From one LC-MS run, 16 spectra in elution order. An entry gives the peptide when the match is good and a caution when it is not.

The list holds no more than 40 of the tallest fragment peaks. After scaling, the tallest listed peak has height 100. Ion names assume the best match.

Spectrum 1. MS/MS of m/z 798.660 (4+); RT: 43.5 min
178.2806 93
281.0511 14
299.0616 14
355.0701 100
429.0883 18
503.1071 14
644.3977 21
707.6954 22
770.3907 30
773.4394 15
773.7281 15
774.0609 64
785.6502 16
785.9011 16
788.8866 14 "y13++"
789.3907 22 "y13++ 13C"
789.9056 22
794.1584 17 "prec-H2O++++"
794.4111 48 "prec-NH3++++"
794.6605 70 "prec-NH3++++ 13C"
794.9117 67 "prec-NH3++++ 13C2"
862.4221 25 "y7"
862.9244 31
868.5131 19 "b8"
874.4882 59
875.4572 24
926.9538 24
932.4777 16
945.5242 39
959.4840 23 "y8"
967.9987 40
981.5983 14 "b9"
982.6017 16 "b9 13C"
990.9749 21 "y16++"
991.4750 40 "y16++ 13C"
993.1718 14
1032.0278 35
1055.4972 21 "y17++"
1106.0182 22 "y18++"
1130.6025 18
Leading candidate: EAALKLELLTEEQFNEM(ox)VKPEDM(ox)VKPK [0.90]
Modified residues: oxidation on M17 and oxidation on M23
Explained intensity: 36%
Protein: Fumarate hydratase class II (fumC, P07343)

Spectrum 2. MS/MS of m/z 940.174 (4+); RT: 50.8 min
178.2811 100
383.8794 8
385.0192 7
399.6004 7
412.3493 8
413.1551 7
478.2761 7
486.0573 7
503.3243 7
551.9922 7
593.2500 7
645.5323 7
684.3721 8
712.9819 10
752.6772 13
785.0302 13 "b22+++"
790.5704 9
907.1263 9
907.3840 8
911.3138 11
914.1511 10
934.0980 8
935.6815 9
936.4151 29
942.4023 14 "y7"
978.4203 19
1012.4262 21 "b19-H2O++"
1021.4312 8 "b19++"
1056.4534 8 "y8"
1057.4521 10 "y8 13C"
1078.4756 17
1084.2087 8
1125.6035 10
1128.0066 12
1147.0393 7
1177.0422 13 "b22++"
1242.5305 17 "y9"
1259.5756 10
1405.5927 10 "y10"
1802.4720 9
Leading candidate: M[+15.9949]YFLTAHHC[+71.0371]GM[+15.9949]GTASTAASIVVYWNYQNSTC[+71.0371]R [0.60]

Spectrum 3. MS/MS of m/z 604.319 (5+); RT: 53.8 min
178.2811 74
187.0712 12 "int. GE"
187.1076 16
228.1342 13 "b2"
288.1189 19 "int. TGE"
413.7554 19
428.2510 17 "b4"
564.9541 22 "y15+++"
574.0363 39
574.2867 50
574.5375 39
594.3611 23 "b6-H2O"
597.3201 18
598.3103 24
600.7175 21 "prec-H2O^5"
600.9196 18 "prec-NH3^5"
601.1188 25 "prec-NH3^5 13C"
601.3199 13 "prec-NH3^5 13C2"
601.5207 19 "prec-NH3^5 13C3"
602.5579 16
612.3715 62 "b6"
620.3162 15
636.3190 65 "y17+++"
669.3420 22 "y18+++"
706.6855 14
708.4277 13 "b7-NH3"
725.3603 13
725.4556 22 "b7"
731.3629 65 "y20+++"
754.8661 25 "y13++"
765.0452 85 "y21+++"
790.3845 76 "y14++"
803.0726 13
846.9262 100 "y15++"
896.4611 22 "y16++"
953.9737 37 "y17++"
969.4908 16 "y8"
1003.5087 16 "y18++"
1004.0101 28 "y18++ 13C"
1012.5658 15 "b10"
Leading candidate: LNTVIAITGEVDVIADTSHVYTLHNGHK [0.90]
Modified residues: none
Explained intensity: 71%
Protein: Hydroxyethylthiazole kinase (thiM, P39593)

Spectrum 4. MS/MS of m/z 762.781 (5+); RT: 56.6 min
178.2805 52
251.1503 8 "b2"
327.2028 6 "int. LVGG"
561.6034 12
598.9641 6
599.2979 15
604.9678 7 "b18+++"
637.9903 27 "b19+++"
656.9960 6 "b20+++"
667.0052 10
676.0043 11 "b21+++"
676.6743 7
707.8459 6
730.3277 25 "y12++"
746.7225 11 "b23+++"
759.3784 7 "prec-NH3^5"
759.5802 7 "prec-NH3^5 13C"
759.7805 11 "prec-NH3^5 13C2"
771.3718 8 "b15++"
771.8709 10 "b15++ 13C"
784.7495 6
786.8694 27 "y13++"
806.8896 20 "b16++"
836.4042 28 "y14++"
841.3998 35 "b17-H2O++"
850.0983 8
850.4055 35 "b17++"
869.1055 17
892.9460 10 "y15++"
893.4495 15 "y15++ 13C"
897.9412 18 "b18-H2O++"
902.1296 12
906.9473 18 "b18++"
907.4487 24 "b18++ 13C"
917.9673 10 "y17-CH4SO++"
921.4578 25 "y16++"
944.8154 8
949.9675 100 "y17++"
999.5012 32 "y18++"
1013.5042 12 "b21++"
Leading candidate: LHLASLEEGHPDNAGASLVGGLVIGLHEDDETQM(ox)IR [0.90]
Modified residues: oxidation on M34
Explained intensity: 78%
Protein: Homoserine kinase (thrB, P04948)

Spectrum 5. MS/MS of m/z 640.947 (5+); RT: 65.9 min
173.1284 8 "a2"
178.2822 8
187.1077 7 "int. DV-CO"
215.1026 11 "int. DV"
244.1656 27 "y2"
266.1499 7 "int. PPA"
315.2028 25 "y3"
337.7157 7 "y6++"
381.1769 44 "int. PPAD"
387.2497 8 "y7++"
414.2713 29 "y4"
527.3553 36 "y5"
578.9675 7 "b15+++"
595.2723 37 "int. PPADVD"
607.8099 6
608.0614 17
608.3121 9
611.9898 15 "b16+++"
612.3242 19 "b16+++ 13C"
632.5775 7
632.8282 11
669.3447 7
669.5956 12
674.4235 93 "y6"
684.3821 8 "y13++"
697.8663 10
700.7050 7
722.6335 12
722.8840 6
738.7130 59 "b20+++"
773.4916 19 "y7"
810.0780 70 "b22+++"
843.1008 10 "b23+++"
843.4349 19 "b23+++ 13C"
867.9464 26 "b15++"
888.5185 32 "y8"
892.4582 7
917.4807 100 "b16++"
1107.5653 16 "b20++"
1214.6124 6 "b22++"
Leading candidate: SLVFAHGFNVHFHQIVPPADVDVFLVAPK [0.90]
Modified residues: none
Explained intensity: 86%
Protein: Ketol-acid reductoisomerase (NADP(+)) (ilvC, P37253)

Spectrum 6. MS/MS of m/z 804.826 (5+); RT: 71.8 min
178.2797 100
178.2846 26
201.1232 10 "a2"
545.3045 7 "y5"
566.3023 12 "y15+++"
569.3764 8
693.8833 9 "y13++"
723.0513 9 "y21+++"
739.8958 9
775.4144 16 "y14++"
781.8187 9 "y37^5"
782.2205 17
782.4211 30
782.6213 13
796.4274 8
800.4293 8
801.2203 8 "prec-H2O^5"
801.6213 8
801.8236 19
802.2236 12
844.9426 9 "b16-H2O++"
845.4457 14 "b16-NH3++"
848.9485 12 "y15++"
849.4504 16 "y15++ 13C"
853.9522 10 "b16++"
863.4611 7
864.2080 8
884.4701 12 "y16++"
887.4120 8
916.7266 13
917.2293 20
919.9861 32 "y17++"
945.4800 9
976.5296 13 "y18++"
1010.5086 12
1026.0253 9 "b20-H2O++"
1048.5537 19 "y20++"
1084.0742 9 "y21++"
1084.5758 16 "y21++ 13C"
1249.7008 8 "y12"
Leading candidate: DIKPDIVLVHGDTTTTFAGSLAAFYHQIAVGHVEAGLR [0.90]
Modified residues: none
Explained intensity: 44%
Protein: UDP-N-acetylglucosamine 2-epimerase (mnaA, P39131)

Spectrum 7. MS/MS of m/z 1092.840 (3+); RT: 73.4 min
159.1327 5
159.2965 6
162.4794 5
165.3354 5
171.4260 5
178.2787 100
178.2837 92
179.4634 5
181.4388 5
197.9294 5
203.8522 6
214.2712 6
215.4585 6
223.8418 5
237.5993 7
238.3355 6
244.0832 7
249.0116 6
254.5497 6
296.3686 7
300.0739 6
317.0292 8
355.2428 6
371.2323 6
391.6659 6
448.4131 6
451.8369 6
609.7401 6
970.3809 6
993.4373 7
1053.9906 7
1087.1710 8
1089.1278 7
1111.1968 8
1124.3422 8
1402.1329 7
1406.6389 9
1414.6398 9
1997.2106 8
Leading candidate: unidentified

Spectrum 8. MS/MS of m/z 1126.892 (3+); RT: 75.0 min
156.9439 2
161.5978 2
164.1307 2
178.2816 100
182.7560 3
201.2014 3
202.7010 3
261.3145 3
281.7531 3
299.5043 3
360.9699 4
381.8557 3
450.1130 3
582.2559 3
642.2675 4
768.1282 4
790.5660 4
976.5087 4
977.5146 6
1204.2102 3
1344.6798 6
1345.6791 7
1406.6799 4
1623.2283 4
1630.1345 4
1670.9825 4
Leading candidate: no reliable match

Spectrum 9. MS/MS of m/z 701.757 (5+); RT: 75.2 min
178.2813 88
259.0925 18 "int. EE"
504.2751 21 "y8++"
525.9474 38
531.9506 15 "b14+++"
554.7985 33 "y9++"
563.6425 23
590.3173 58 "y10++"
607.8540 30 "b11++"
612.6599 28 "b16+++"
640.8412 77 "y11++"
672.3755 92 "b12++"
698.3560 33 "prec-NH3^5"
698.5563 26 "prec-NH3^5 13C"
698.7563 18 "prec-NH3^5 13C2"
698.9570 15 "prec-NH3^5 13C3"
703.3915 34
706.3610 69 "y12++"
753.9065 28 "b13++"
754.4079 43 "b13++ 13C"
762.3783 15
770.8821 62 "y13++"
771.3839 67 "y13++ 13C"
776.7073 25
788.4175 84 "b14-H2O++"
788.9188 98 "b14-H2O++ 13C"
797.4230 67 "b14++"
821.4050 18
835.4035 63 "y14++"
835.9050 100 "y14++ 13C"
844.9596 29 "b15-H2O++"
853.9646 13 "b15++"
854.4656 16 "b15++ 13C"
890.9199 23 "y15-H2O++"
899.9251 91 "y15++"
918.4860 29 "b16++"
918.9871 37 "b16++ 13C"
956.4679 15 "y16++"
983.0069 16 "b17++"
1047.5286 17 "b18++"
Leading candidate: RNIPVHILAEAEYSIEEEMTATPADFFVRR [0.90]
Modified residues: none
Explained intensity: 86%
Protein: Aerobic glycerol-3-phosphate dehydrogenase (glpD, P18158)

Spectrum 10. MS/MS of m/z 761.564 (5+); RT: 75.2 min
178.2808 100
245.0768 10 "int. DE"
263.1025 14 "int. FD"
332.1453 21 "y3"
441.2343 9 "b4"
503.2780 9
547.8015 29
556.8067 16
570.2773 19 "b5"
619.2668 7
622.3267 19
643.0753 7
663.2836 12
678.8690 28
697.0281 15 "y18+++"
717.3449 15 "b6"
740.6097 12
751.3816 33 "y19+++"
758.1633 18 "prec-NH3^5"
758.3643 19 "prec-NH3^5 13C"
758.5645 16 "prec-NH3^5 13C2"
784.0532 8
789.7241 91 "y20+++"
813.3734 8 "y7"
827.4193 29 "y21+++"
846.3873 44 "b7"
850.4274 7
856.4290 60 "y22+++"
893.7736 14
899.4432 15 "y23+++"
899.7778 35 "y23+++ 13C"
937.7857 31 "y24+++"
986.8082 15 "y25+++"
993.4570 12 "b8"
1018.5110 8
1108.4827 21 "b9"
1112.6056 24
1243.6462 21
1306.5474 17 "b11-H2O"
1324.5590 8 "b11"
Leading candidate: TPEIEFEFDESIDYGNRIETLIHELHSEKPSE [0.80]; else PTEIEFEFDESIDYGNRIETLIHELHSEKPSE [0.05]
Two adjacent residues could be the other way round.

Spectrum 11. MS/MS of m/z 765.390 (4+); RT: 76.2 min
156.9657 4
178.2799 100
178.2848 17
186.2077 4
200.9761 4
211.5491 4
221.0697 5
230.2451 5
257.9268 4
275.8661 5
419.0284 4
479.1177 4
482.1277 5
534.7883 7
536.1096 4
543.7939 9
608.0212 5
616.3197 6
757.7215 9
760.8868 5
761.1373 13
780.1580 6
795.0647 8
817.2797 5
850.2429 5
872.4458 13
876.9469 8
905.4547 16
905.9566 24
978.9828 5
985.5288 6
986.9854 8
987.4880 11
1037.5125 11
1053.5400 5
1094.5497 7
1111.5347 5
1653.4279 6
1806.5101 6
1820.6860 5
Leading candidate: no peptide assigned

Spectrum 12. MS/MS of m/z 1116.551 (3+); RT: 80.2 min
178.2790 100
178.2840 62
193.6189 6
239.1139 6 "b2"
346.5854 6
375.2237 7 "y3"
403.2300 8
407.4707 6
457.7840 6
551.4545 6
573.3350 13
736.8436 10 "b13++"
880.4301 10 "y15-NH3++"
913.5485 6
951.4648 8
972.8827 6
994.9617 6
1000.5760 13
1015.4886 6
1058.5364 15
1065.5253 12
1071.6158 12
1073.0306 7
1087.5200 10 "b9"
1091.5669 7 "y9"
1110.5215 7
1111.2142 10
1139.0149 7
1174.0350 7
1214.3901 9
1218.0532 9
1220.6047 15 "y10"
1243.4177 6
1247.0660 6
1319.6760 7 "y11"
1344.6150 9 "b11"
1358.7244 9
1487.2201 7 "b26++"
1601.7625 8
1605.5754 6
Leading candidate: THPYAQELFEQAGVTVEQVELDEM(ox)IVDLK [0.90]
Modified residues: oxidation on M24
Explained intensity: 18%
Protein: ComE operon protein 2 (comEB, P32393)
Further peaks fit a co-eluting peptide: NRSDLFFAGQM(ox)TGVEGYVESAASGLVAGINAAK, charge 3, m/z 1116.22; its peaks: 403.2300 y4, 573.3350 y6, 913.5485 y10, 951.4648 b8, 1000.5760 y11, 1071.6158 y12, 1358.7244 y15

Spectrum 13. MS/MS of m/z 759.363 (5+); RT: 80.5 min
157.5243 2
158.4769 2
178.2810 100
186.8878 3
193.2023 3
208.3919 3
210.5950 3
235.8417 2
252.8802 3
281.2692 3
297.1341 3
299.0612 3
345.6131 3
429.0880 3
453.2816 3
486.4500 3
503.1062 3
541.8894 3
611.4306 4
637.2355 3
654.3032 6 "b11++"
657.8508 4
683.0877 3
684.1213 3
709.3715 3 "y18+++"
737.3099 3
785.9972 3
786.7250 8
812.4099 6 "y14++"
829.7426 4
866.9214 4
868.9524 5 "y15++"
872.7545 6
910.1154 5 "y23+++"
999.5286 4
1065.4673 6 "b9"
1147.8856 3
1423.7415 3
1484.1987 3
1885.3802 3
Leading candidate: YDVEKDDSIIEEGC[+71.0371]EFIINEIDGHHVAYIEVK [0.60]

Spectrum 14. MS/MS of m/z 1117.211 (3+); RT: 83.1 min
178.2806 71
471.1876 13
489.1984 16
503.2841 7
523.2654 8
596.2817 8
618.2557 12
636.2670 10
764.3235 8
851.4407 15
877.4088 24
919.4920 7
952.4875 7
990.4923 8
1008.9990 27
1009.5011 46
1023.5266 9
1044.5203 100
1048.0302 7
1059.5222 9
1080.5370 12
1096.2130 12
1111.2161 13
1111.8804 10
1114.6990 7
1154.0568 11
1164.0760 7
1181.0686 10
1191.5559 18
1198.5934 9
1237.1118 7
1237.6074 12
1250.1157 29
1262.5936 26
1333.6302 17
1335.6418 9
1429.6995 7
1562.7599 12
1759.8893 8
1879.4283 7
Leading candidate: no confident match

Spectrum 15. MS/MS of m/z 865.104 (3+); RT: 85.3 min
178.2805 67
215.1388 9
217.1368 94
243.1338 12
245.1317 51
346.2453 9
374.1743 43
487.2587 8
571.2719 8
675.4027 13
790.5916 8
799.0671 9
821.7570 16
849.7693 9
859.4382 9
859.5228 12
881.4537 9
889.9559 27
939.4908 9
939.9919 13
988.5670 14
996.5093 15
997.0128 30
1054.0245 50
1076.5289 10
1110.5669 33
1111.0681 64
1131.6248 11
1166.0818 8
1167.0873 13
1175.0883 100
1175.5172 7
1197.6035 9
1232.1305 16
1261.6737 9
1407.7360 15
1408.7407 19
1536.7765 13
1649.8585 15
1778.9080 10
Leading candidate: no confident match

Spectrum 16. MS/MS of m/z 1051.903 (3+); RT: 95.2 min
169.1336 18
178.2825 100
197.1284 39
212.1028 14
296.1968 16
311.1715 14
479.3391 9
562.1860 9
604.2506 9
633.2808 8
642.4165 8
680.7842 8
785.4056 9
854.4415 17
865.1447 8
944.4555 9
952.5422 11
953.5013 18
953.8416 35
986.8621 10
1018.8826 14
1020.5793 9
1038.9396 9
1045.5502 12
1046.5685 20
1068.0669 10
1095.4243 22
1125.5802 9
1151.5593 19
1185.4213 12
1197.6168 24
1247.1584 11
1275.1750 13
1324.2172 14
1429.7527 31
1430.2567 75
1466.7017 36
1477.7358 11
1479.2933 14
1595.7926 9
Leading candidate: not identified

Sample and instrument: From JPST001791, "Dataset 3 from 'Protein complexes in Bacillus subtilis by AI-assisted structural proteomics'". Organism of origin: Bacillus subtilis subsp. subtilis str. 168. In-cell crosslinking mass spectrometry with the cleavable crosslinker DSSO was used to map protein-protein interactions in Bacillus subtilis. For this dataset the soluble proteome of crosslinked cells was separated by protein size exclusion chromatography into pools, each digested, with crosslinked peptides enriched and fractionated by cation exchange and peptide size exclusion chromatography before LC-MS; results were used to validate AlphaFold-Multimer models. Cells crosslinked in suspension with DSSO, lysed; soluble proteome fractionated by protein SEC into pools; tryptic digestion; crosslinked peptides enriched by SCX and separated by peptide SEC; Orbitrap Fusion Lumos or Q Exactive HF LC-MS/MS. Sample details: strain: 168; material: cells, soluble proteome; treatment: in-cell crosslinking with DSSO; extract: crosslinked peptides enriched by cation exchange and size exclusion chromatography. Digestion protease: trypsin. Acquired on Orbitrap Fusion Lumos.